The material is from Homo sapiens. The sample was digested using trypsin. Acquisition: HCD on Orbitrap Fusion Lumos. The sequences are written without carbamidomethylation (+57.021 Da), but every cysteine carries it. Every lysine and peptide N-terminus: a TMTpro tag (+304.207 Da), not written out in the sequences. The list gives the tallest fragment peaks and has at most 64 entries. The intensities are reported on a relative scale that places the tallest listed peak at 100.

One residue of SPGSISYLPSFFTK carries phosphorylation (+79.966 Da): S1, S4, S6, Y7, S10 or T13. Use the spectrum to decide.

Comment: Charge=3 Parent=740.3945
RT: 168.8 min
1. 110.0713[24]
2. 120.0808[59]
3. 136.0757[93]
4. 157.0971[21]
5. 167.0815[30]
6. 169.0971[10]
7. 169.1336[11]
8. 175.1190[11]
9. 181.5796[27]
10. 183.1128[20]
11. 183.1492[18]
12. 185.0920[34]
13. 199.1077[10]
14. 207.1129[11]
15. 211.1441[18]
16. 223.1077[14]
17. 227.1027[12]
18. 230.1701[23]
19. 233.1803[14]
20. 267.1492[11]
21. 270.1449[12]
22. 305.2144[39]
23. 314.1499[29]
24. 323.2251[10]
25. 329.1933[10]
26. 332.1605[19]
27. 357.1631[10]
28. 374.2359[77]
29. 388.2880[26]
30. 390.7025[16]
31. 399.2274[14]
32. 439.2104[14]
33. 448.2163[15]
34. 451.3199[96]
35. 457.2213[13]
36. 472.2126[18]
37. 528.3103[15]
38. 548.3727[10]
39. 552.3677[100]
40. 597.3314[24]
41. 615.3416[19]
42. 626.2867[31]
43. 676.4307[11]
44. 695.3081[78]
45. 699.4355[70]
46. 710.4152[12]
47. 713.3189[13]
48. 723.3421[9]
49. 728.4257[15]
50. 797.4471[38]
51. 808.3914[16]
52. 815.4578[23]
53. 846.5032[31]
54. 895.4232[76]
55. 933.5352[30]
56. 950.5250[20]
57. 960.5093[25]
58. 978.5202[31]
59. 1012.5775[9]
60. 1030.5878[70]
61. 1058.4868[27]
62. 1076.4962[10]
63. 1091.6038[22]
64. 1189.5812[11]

The site of modification is S1; the peptide is S[+79.9663]PGSISYLPSFFTK. Ion evidence (b(1) at 472.2126, b(3) at 626.2867 and y(11)^2 at 797.4471) fits S1, not S4. S1, not S6, is consistent with b(1) at 472.2126, b(3) at 626.2867 and y(11)^2 at 797.4471. Fits S1, not Y7: b(1) at 472.2126, b(3) at 626.2867 and y(11)^2 at 797.4471.

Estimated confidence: 99%
Fragment annotation: 451.3199 y(1); 552.3677 y(2); 699.4355 y(3); 846.5032 y(4); 933.5352 y(5); 1030.5878 y(6); 797.4471 y(11)^2; 472.2126 b(1); 626.2867 b(3); 713.3189 b(4); 1076.4962 b(7); 1189.5812 b(8); 1012.5775 y(6)-18; 528.3103 b(3)-98; 615.3416 b(4)-98; 695.3081 b(4)-18; 728.4257 b(5)-98; 808.3914 b(5)-18; 815.4578 b(6)-98; 895.4232 b(6)-18; 978.5202 b(7)-98; 1058.4868 b(7)-18; 1091.6038 b(8)-98; 157.0971 internal PS-28; 167.0815 internal PS-18; 183.1492 internal LP-28; 185.0920 internal PS; 211.1441 internal LP; 314.1499 internal PSF-18; 332.1605 internal PSF; 120.0808 imm F; 136.0757 imm Y; 305.2144 whole tag